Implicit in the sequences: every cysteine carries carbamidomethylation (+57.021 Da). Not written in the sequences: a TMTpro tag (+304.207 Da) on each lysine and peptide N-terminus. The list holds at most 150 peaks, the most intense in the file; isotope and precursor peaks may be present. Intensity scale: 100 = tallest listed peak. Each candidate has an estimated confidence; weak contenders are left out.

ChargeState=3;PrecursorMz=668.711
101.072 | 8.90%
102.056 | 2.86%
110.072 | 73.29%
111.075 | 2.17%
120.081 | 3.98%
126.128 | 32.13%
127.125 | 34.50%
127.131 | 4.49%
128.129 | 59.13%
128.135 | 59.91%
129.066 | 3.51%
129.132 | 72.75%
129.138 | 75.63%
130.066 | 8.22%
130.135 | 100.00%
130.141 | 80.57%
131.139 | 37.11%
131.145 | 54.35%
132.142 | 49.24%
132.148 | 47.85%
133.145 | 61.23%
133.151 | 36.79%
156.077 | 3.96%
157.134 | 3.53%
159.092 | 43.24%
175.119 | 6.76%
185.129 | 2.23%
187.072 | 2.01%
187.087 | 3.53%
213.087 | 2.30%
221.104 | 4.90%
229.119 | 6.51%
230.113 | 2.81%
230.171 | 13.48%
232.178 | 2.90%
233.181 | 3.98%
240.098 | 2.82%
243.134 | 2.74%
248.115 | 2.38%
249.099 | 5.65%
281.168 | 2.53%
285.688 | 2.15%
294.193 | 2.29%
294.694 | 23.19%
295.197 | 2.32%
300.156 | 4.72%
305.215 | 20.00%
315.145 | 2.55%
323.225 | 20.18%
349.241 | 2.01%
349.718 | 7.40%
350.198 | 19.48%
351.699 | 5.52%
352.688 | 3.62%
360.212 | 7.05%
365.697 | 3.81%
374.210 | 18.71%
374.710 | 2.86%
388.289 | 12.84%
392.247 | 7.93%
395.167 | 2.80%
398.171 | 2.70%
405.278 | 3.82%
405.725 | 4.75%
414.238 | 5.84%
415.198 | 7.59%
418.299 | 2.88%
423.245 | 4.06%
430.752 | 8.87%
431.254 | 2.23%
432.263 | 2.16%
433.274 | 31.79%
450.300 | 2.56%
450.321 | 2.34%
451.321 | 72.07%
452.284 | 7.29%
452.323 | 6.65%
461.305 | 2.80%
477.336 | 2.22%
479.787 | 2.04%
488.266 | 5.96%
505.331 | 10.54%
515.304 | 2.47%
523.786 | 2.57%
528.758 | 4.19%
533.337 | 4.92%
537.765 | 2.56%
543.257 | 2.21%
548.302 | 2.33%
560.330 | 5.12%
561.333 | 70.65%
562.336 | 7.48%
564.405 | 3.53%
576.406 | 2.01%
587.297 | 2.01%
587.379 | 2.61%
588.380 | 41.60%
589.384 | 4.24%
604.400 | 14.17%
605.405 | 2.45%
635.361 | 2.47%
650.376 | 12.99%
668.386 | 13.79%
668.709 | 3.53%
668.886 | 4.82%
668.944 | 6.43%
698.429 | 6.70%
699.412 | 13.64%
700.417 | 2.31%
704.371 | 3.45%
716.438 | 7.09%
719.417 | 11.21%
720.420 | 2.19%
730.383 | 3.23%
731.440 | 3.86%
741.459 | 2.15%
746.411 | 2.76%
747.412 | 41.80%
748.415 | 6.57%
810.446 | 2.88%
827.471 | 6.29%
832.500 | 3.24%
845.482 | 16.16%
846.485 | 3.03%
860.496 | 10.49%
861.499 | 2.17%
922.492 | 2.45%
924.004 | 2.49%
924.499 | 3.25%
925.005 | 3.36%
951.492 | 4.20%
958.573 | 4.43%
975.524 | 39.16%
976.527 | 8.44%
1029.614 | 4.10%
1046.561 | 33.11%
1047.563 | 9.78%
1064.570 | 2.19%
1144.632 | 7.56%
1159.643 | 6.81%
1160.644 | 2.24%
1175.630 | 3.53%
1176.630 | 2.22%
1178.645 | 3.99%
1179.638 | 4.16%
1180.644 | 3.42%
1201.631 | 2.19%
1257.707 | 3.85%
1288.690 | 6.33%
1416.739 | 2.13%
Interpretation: QQWIDAIEQHK (0.99)
Mods: only the fixed ones
Calculated monoisotopic mass: 2003.1086 Da
Matched intensity: 80%
Cleavages seen: 10 of 10
Protein match: Ceramide transfer protein (CERT1, Q9Y5P4)
Residues: 106-116
Measured neutral mass: 2003.111 Da
Stretches of unproven order: none
Identified fragments: 130.135 reporter, 130.141 reporter, 129.138 reporter, 110.072 imm(H), 129.132 reporter, 451.321 y(1), 561.333 b(2), 133.145 reporter, 128.135 reporter, 128.129 reporter, 131.145 reporter, 132.142 reporter, 132.148 reporter, 159.092 imm(W), 747.412 b(3), 588.380 y(2), 975.524 b(5), 131.139 reporter, 133.151 reporter, 127.125 reporter, 1046.561 b(6), 126.128 reporter, 433.274 b(1), 294.694 y(2)^2, 305.215 cleaved tag, 845.482 y(4), 699.412 y(3)-NH3, 719.417 a(3), 860.496 b(4), 1047.563 b(6) iso1, 101.072 imm(Q), 976.527 b(5) iso1, 415.198 internal WID, 1144.632 y(7), 562.336 b(2) iso1, 716.438 y(3), 1159.643 b(7), 698.429 y(3)-H2O, 452.323 y(1) iso1, 748.415 b(3) iso1, 229.119 internal ID, 1288.690 b(8), 827.471 y(4)-H2O, 414.238 y(4)-H2O^2, 533.337 a(2), 300.156 internal IDA, 127.131 reporter, 958.573 y(5), 589.384 y(2) iso1, 423.245 y(4)^2, 1257.707 y(8), 405.278 a(1), 668.709 parent^3, 157.134 internal AI-CO, 832.500 a(4), 730.383 b(3)-NH3, 846.485 y(4) iso1, 102.056 imm(E), 395.167 internal EQH, 243.134 internal IE, 315.145 internal QW, 515.304 y(6)^2, 295.197 y(2)^2 iso1, 700.417 y(3)-NH3 iso1, 1160.644 b(7) iso1, 185.129 internal AI, 543.257 internal QWID, 720.420 a(3) iso1, 861.499 b(4) iso1, 111.075 imm(H) iso1, 1416.739 b(9), 479.787 y(5)^2, 187.072 internal DA

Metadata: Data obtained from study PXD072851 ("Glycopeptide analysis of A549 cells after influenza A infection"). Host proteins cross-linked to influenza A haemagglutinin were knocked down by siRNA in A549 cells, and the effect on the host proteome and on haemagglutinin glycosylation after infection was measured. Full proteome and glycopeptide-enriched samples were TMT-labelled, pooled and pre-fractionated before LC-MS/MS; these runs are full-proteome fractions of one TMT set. Cells lysed in strong lysis buffer, trypsin digestion, TMT labelling, glycopeptide enrichment with phenylboronic acid beads (glyco proteome), off-line pre-fractionation, nano-LC-MS/MS on Orbitrap (Q Exactive Plus / Exploris 480). Cleavage enzyme: trypsin. Fragmentation by HCD.